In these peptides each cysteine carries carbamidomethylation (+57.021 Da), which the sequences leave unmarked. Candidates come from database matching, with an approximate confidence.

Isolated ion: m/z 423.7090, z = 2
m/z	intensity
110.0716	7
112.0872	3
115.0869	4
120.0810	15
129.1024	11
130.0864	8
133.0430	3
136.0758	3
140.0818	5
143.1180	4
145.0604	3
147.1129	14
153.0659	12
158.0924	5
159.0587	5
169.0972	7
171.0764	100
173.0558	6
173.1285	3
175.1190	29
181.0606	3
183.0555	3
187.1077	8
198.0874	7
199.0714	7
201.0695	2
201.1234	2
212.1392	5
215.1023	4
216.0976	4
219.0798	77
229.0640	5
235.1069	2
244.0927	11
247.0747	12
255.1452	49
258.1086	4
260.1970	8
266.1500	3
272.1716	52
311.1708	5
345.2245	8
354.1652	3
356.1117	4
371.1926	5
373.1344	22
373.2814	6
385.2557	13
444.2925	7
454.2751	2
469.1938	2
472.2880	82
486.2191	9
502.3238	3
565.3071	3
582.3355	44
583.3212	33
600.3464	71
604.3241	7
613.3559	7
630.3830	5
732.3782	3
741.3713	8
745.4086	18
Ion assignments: 112.0872 -> immonium R-NH3, 158.0924 -> y(1)-NH3, 173.1285 -> int(SL-CO), 175.1190 -> y(1), 198.0874 -> int(QS-H2O), 201.1234 -> int(SL), 216.0976 -> int(QS), 219.0798 -> a(2), 229.0640 -> b(2)-H2O, 247.0747 -> b(2), 255.1452 -> y(2)-NH3, 272.1716 -> y(2), 385.2557 -> y(3), 454.2751 -> y(4)-H2O, 472.2880 -> y(4), 582.3355 -> y(5)-H2O, 583.3212 -> y(5)-NH3, 600.3464 -> y(5)
Candidate peptides:
  DMQSLPR (confidence 0.98)
Modified residues: none; Formula: C34H59N11O12S; Theoretical neutral mass: 845.4065 Da; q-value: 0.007; Neutral mass: 845.403 Da

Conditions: The study's record names Spodoptera frugiperda and Trichoplusia ni. Sample conditions: strain: Sf21; material: cells; extract: tryptic peptides, high pH reversed-phase prefractionated; method: MaxQuant Andromeda peak list, HCD FTMS. Digestion enzyme: trypsin. Processing: isotope clusters collapsed and converted to charge 1; other peaks left as measured.